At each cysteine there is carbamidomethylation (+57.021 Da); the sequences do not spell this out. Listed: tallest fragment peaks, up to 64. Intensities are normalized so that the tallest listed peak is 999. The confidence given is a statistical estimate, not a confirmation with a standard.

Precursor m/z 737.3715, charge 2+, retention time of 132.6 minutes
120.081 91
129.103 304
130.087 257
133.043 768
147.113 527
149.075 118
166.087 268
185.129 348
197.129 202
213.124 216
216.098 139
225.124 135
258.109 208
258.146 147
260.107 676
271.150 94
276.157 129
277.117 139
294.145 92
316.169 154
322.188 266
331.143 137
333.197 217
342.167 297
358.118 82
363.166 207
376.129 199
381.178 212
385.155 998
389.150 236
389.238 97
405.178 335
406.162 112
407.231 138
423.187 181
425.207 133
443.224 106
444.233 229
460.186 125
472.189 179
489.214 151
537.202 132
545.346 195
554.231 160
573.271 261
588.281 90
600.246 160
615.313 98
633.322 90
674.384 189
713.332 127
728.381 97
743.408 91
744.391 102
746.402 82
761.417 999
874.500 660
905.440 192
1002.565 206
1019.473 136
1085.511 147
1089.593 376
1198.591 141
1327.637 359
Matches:
#1 (pyro)-QICSQLSERLEK	confident
Chemical formula: C61H104N18O22S
Precursor mass error: -0.6 ppm
Bonds covered: 10 of 11
Protein: Rab GTPase-activating protein 1 (RABGAP1, Q9Y3P9)
Taxon: Homo sapiens
Observed mass: 1472.728 Da
Residues the ladder does not order: Q1-I2
Interpreted peaks:
120.081 91 ?
129.103 304 y1-18
130.087 257 y1-17
133.043 768 C(cam) immonium
147.113 527 y1
149.075 118 ?
166.087 268 ?
185.129 348 ?
197.129 202 a2
213.124 216 ?
216.098 139 int. SQ
225.124 135 b2
258.109 208 ?
258.146 147 y2-18
260.107 676 ?
271.150 94 ?
276.157 129 y2
277.117 139 ?
294.145 92 ?
316.169 154 ?
322.188 266 ?
331.143 137 ?
333.197 217 ?
342.167 297 ?
358.118 82 int. CSQ-18
363.166 207 ?
376.129 199 int. CSQ
381.178 212 ?
385.155 998 b3
389.150 236 ?
389.238 97 y3
405.178 335 ?
406.162 112 ?
407.231 138 ?
423.187 181 ?
425.207 133 ?
443.224 106 ?
444.233 229 ?
460.186 125 ?
472.189 179 b4
489.214 151 int. ICSQ
537.202 132 ?
545.346 195 y4
554.231 160 ?
573.271 261 ?
588.281 90 ?
600.246 160 b5
615.313 98 ?
633.322 90 ?
674.384 189 y5
713.332 127 b6
728.381 97 ?
743.408 91 y6-18
744.391 102 y6-17
746.402 82 ?
761.417 999 y6
874.500 660 y7
905.440 192 ?
1002.565 206 y8
1019.473 136 ?
1085.511 147 b9
1089.593 376 y9
1198.591 141 b10
1327.637 359 b11

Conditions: Source organism: Homo sapiens. The sample: strain: HEK293T; material: cells; method: Q Exactive, data-dependent MS/MS. The digestion used trypsin. Fragmentation type: HCD.